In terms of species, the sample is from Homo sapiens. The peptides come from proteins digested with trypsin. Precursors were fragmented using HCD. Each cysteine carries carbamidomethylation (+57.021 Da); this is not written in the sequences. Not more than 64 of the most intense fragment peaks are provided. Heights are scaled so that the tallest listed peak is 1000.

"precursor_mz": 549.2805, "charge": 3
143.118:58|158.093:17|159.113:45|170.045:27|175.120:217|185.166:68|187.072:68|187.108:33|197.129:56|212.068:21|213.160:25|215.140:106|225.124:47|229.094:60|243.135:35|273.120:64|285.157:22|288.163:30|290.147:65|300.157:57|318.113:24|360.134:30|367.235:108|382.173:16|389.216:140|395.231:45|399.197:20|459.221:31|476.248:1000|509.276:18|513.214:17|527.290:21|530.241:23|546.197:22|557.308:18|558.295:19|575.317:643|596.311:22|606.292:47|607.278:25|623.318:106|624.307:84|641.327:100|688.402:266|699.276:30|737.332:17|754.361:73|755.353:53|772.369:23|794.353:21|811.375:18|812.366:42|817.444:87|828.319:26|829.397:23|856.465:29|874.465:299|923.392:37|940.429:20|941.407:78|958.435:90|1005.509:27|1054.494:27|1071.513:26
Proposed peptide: ELGINNMGELVSVDR
Match confidence: very strong
Mods: none; Formula: C68H116N20O25S; Error: +3.4 ppm; Intensity explained: 87%; Bond coverage: 12 of 14; Organism: Homo sapiens; Measured neutral mass: 1644.820 Da; Order not shown by the fragments: E1-L2, I4-N5
Ions assigned: y1 175.120, y2 290.147, y3 389.216, y4 476.248, y5 575.317, y5 2+ 288.163, y6 688.402, y7 817.444, y8 874.465, y9 1005.509, b2 243.135, b3 300.157, b5 527.290, b6 641.327, b7 772.369, b8 829.397, b9 958.435, b10 1071.513, y1-NH3 158.093, y2-NH3 273.120, y4-NH3 459.221, y5-H2O 557.308, y5-NH3 558.295, b2-H2O 225.124, b4-H2O 395.231, b5-H2O 509.276, b6-H2O 623.318, b6-NH3 624.307, b7-H2O 754.361, b8-H2O 811.375, b8-NH3 812.366, b9-H2O 940.429, b9-NH3 941.407, b10-NH3 1054.494, a2 215.140, internal VS-CO 159.113, internal LV-CO 185.166, internal GE 187.072, internal VS 187.108, internal LV 213.160, internal NN 229.094, internal GIN 285.157, internal MGE 318.113, internal NNM 360.134, internal GINN 399.197